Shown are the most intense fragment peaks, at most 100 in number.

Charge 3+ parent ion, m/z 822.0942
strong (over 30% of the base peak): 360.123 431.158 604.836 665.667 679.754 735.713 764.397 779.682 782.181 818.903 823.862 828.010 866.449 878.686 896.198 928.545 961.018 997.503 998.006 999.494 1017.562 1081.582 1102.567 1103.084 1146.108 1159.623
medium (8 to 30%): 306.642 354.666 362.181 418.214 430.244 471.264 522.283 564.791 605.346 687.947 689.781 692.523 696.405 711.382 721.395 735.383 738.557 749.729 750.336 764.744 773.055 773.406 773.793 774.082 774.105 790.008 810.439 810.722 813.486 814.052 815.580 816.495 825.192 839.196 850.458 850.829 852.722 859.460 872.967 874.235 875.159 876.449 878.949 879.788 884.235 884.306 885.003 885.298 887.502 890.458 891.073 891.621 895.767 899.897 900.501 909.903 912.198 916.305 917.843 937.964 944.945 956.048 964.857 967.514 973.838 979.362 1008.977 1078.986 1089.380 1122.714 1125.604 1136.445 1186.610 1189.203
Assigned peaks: 360.123 is b3, 431.158 is b4, 604.836 is y10 2+, 721.395 is y20 3+, 937.964 is b17-H2O 2+, 961.018 is y17 2+, 997.503 is b18 2+, 998.006 is b18 2+ iso1, 999.494 is b9, 1017.562 is y18 2+, 1081.582 is y20 2+, 1102.567 is b20 2+, 1146.108 is y21 2+
Candidates, best first:
1. [+42.0106]-MEGALAERVGAEPFHRVTPLLE - 0.90
Modified residues: acetylation on the N-terminus; Elemental formula: C109H174N30O33S; Bond coverage: 9 of 21; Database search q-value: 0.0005; Protein match: Serine dehydratase-like (Sdsl, Q8R238); Species: Mus musculus; Stretches of unproven order: A6-V9, G10-E12, P13-T18, P19-L20, L21-E22

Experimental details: Taxon: Mus musculus. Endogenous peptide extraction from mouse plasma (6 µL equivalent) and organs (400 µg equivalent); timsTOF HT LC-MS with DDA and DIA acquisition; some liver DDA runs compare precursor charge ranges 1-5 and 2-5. Conditions of this sample: material: liver; extract: endogenous peptide extract. The workflow contained no protease digestion step. The mass spectrometer used for acquisition was timsTOF HT.